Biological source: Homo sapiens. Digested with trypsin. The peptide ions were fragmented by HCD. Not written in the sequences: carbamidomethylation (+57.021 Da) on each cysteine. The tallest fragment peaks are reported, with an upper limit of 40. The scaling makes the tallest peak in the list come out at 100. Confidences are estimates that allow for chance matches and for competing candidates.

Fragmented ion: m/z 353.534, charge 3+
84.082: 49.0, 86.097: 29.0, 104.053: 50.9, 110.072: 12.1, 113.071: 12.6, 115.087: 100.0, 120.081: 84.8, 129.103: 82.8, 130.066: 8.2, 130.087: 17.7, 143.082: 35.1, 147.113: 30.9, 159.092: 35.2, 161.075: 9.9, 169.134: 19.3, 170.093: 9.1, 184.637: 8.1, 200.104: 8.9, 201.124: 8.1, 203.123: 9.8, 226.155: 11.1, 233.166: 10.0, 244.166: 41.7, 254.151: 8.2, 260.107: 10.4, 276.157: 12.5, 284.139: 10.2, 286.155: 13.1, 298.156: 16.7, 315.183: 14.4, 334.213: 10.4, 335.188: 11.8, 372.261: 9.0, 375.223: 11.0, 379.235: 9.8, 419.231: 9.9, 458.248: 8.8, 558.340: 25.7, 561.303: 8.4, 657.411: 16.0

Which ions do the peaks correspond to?
84.08 Imm-K-NH3, 104.05 Imm-M, 115.09 a2, 129.10 y1-H2O, 130.09 y1-NH3, 143.08 b2, 147.11 y1, 159.09 Imm-W, 200.10 internal-AAG, 226.16 y2-H2O, 244.17 y2, 260.11 internal-AGM, 286.16 internal-VW, 315.18 internal-WK, 372.26 y3, 558.34 y4, 657.41 y5

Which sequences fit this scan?
AAAGMVWKPK
Reliability: firm, 99%

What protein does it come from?
Deoxynucleotidyltransferase terminal-interacting protein 1 (DNTTIP1, Q9H147), residues 181 to 190.